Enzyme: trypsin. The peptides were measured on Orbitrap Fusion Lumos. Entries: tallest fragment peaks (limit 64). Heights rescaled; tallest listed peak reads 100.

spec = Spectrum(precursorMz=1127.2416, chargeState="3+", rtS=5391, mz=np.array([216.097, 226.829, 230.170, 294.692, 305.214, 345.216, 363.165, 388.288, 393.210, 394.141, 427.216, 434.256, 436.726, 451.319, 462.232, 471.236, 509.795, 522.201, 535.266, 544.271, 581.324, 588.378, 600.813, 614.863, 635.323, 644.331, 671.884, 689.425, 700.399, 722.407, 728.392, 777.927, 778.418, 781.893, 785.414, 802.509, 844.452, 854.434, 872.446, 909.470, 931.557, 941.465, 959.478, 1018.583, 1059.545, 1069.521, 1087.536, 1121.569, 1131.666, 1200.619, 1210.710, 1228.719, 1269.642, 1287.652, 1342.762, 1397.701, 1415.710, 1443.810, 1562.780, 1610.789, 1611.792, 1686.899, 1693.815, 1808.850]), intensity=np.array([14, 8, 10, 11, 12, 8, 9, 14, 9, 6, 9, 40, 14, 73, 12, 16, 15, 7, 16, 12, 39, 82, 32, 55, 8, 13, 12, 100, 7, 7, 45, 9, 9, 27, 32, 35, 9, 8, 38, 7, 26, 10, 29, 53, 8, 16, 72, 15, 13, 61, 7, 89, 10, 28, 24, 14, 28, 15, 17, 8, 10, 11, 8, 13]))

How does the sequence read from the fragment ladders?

The precursor sits at m/z 1127.2416 with charge 3+, so the neutral mass is 3378.703 Da.

y series, C-terminal end first, starting from the mass of water plus a proton (19.018):
y1 451.319: +432.301 = K(+304.21)
y2 588.378: +137.059 = H
y3 689.425: +101.047 = T
y4 802.509: +113.084 = L/I
y5 931.557: +129.048 = E
y6 1018.583: +87.026 = S
y7 1131.666: +113.083 = L/I
y8 1228.719: +97.053 = P
y9 1342.762: +114.043 = N
y10 1443.810: +101.048 = T
y12 1686.899: +243.089 = a gap, perhaps D + Q, or E + N, or G + W
Delta mass, final y ion to intact peptide (MH+): 1692.81 = an unassigned stretch

b ions, from the N-terminus, starting at a proton (1.007):
b1 434.256: +433.249 = E with the terminal +304.21
b2 581.324: +147.068 = F
b3 728.392: +147.068 = F
b4 785.414: +57.022 = G
b5 872.446: +87.032 = S
b6 959.478: +87.032 = S
b7 1087.536: +128.058 = Q
b8 1200.619: +113.083 = L/I
b9 1287.652: +87.033 = S
b10 1415.710: +128.058 = Q
b11 1562.780: +147.070 = F
b12 1693.815: +131.035 = M
b13 1808.850: +115.035 = D

Joining the ladders at b 1808.850 and y 1443.810: 128.06 = Q

[TMTpro]-EFFGSSQLSQFMDQTNPLSEITHK[TMTpro] is the matched peptide, and its calculated mass is 3378.705 Da. Note that the steps do not separate L from I.

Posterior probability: 0.99
Peak labels: 216.10 -> int SQ; 294.69 -> y(2)++; 305.21 -> cleaved tag; 345.22 -> y(3)++; 363.17 -> int SQF; 394.14 -> int FMD; 427.22 -> int PLSE; 434.26 -> b(1); 451.32 -> y(1); 509.80 -> y(6)++; 522.20 -> int QFMD; 581.32 -> b(2); 588.38 -> y(2); 614.86 -> y(8)++; 671.88 -> y(9)++; 689.43 -> y(3); 700.40 -> a(3); 722.41 -> y(10)++; 728.39 -> b(3); 777.93 -> y(11)-NH3++; 785.41 -> b(4); 802.51 -> y(4); 844.45 -> a(5); 854.43 -> b(5)-H2O; 872.45 -> b(5); 909.47 -> y(13)++; 931.56 -> y(5); 941.47 -> b(6)-H2O; 959.48 -> b(6); 1018.58 -> y(6); 1059.55 -> a(7); 1069.52 -> b(7)-H2O; 1087.54 -> b(7); 1121.57 -> parent-NH3+++; 1131.67 -> y(7); 1200.62 -> b(8); 1210.71 -> y(8)-H2O; 1228.72 -> y(8); 1269.64 -> b(9)-H2O; 1287.65 -> b(9); 1342.76 -> y(9); 1397.70 -> b(10)-H2O; 1415.71 -> b(10); 1443.81 -> y(10); 1562.78 -> b(11); 1686.90 -> y(12); 1693.82 -> b(12); 1808.85 -> b(13)